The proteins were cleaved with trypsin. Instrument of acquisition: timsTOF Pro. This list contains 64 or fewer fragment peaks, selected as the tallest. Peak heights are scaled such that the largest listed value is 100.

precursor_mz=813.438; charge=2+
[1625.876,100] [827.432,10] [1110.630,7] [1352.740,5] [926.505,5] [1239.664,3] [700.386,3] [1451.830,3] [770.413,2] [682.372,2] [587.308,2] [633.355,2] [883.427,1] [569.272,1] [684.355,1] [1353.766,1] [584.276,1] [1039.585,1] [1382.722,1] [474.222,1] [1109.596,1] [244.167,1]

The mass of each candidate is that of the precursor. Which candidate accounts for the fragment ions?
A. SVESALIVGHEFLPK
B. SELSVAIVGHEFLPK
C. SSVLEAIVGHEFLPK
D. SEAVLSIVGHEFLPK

Candidate C: SSVLEAIVGHEFLPK. Per candidate, the matched b and y ions number 10 for A, 10 for B, 13 for C and 9 for D.

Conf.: confident, 99%
Interpreted peaks:
244.17 y2
587.31 b6
633.36 y5
682.37 b7-H2O
700.39 b7
770.41 y6
827.43 y7
926.51 y8
1039.59 y9
1110.63 y10
1239.66 y11
1352.74 y12
1382.72 b13
1451.83 y13
1625.88 prec